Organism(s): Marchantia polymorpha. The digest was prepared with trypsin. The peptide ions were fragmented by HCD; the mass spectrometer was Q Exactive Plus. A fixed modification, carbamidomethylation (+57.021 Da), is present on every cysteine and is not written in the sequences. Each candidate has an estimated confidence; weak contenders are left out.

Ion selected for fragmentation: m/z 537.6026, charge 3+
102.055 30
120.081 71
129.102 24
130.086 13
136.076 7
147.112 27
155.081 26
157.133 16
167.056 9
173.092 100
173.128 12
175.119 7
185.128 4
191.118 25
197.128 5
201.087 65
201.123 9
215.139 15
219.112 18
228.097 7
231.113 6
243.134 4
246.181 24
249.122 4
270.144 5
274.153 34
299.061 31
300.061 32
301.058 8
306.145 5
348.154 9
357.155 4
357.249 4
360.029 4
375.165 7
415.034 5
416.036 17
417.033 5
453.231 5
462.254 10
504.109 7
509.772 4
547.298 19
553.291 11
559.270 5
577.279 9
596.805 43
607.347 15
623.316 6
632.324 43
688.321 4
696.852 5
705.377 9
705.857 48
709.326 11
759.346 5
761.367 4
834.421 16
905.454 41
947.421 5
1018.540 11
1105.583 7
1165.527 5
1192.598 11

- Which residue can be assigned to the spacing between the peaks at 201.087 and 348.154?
  Gap of 147.067 observed, consistent with residue mass 147.068 for phenylalanine (F).

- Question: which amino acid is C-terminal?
  Lysine (K).

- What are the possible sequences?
  AEFASSIAEKDSEVK [confident]

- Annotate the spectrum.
  173.092 a2
120.081 F immonium
201.087 b2
705.857 y13^2
596.805 y11^2
632.324 y12^2
905.454 y8
102.055 E immonium
147.112 y1
191.118 FA-28 internal
129.102 y1-18
246.181 y2
219.112 FA internal
834.421 y7
157.133 IA-28 internal
130.086 y1-17
173.128 SI-28 internal
553.291 y10^2
1018.540 y9
1192.598 y11
462.254 y4
705.377 y6
201.123 SI internal
577.279 y5
348.154 b3
623.316 y12-18^2
453.231 y8^2
559.270 y5-18
696.852 y13-18^2
306.145 FAS internal
185.128 IA internal
761.367 y14-18^2
509.772 y9^2

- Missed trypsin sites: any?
  n = 1; after K10.

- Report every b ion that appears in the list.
  b2 and b3.

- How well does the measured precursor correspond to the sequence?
  The mass error is +1.5 ppm, as the calculated m/z is 537.6018.

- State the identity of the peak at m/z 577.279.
  m/z 577.279 is assigned as y5, that is, the last 5 residues (DSEVK), charge 1+.